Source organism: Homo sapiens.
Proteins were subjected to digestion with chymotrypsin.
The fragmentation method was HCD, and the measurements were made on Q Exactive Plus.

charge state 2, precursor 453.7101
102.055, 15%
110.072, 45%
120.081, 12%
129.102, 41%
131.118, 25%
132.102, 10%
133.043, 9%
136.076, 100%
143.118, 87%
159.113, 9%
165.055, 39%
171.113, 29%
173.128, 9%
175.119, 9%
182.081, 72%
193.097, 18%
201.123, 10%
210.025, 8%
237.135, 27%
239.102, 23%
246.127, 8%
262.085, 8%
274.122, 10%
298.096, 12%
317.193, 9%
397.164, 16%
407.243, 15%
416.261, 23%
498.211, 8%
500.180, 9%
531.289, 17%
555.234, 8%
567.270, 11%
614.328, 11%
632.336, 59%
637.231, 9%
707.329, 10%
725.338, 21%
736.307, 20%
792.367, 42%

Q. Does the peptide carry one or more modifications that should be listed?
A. Yes. To report: carbamidomethylation on C5.

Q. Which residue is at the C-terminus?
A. Tyrosine [Y].

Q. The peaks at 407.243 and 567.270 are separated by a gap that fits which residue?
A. That is a gap of 160.027, so it matches cysteine (C) with carbamidomethylation (residue mass 160.031).

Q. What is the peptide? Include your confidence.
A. AVVHC(cam)TGY, 99%

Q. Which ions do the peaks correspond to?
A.
mz,ion
110.072,immonium H
133.043,immonium C(cam)
136.076,immonium Y
143.118,a2
171.113,b2
182.081,y1
237.135,internal VH
239.102,y2
262.085,internal C(cam)T
298.096,internal HC(cam)
397.164,internal VHC(cam)
407.243,b4
498.211,internal VHC(cam)T
500.180,y4
567.270,b5
707.329,b7-H2O
725.338,b7
736.307,y6

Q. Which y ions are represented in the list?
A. y1, y2, y4 and y6.